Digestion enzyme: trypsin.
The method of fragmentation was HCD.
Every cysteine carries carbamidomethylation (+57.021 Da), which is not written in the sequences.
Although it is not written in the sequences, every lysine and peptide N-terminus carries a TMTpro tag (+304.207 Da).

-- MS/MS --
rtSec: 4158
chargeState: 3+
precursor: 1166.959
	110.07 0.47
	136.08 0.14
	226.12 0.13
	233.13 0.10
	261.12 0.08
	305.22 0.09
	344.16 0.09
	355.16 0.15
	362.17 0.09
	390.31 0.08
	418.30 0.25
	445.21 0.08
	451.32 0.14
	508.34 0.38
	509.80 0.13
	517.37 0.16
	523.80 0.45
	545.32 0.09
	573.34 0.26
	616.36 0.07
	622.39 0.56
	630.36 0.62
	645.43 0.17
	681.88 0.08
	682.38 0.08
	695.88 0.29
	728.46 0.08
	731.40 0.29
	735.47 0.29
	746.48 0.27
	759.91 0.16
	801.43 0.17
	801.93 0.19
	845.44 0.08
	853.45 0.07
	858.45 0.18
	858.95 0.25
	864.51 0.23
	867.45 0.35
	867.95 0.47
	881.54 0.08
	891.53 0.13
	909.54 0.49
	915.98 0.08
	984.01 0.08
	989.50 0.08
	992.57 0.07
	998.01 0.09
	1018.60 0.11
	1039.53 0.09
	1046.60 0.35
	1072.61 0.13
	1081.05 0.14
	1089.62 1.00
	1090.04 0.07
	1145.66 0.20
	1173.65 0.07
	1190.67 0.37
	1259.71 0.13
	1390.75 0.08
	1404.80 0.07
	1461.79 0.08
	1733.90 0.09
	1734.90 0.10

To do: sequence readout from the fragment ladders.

The neutral mass is 3497.855 Da for the 3+ precursor at m/z 1166.959.

y series, read from the C-terminus, beginning at water plus a proton (19.018):
y1 451.32: +432.30 = K(+304.21)
y2 508.34: +57.02 = G
y3 622.39: +114.05 = N
y4 735.47: +113.08 = L/I
y5 864.51: +129.04 = E
y6 992.57: +128.06 = Q
y7 1089.62: +97.05 = P
y8 1190.67: +101.05 = T
y10 1404.80: +214.13 = a gap that may be L/I + T (this step gives no order)
The whole peptide (MH+) lies 2094.06 above the last y ion, matching a gap, left open

b fragments, read from the N-terminus, starting with one proton (1.007):
b1 418.30: +417.29 = L/I with the terminal +304.21
b2 517.37: +99.07 = V
b3 645.43: +128.06 = Q
b4 746.48: +101.05 = T
b5 909.54: +163.06 = Y
b6 1046.60: +137.06 = H
b7 1145.66: +99.06 = V
b8 1259.71: +114.05 = N
b9 1390.75: +131.04 = M
b10 1461.79: +71.04 = A
b? 1733.90: +272.11 = a gap, left open

b 1733.90 plus y 1404.80 differs from the neutral mass plus two protons by 361.17 = a gap, left open

From these steps alone: LVQTYHVNMA(272.11 Da)(361.17 Da)(214.13 Da)TPQELNGK. Leu and Ile weigh the same, so both are written L.

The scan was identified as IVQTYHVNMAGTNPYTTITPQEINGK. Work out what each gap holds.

272.11: GTN, 272.112 by calculation
361.17: PYT, 361.164 by calculation
214.13: TI, 214.132 by calculation
Peptide mass: 3497.847 Da (calculated).

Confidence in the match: almost certain
Peak identities: 110.07 is immonium H | 136.08 is immonium Y | 226.12 is PQ internal | 233.13 is PY-CO internal | 261.12 is PY internal | 305.22 is whole tag | 344.16 is PYT-H2O internal | 355.16 is PQE internal | 362.17 is PYT internal | 390.31 is a1+ | 418.30 is b1+ | 451.32 is y1+ | 508.34 is y2+ | 517.37 is b2+ | 523.80 is b6++ | 545.32 is y7++ | 573.34 is b7++ | 622.39 is y3+ | 630.36 is b8++ | 645.43 is b3+ | 695.88 is b9++ | 728.46 is b4-H2O+ | 731.40 is b10++ | 735.47 is y4+ | 746.48 is b4+ | 759.91 is b11++ | 801.43 is b12-H2O++ | 801.93 is b12-H2O++ M+1 | 858.45 is b13-H2O++ | 858.95 is b13-NH3++ | 864.51 is y5+ | 867.45 is b13++ | 867.95 is b13++ M+1 | 881.54 is a5+ | 891.53 is b5-H2O+ | 909.54 is b5+ | 915.98 is b14++ | 992.57 is y6+ | 1018.60 is a6+ | 1039.53 is b16-NH3++ | 1046.60 is b6+ | 1089.62 is y7+ | 1090.04 is b17-NH3++ | 1145.66 is b7+ | 1173.65 is y8-NH3+ | 1190.67 is y8+ | 1259.71 is b8+ | 1390.75 is b9+ | 1404.80 is y10+ | 1461.79 is b10+ | 1733.90 is b13+ | 1734.90 is b13+ M+1